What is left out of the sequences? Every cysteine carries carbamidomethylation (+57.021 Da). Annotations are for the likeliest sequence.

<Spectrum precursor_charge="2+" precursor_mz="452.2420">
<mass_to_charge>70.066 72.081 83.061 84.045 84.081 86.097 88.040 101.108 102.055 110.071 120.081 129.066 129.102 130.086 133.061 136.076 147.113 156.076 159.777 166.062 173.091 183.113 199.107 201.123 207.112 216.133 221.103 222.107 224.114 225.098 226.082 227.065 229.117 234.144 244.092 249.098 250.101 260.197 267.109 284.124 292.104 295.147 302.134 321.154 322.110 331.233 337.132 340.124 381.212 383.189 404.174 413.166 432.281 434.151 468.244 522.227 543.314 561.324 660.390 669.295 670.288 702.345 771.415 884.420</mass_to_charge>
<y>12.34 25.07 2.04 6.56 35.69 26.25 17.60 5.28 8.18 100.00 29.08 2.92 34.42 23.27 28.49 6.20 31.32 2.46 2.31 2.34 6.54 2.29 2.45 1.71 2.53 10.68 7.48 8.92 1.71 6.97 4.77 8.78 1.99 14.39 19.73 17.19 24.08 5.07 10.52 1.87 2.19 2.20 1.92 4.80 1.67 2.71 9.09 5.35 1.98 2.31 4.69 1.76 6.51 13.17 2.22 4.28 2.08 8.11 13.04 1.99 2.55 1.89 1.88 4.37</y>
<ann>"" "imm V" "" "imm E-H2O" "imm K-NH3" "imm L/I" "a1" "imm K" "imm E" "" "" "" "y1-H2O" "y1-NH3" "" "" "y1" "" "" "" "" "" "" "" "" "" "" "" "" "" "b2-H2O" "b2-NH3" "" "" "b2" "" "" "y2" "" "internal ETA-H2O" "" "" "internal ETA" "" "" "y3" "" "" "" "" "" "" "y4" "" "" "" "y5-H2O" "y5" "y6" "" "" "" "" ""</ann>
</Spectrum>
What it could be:
1. DQVETALK: 0.99
Calculated monoisotopic mass: 902.4709 Da
Error: -1.6 ppm
Measured neutral mass: 902.469 Da
Residues the ladder does not order: D1-Q2

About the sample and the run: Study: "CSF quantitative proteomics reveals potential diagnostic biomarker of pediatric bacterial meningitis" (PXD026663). Biological source: Homo sapiens. Sample details: material: cerebrospinal fluid. The sample was digested using trypsin. Spectra from Q Exactive. Peaks come from MaxQuant's processed lists, in which most multiply charged fragments are given as 1+.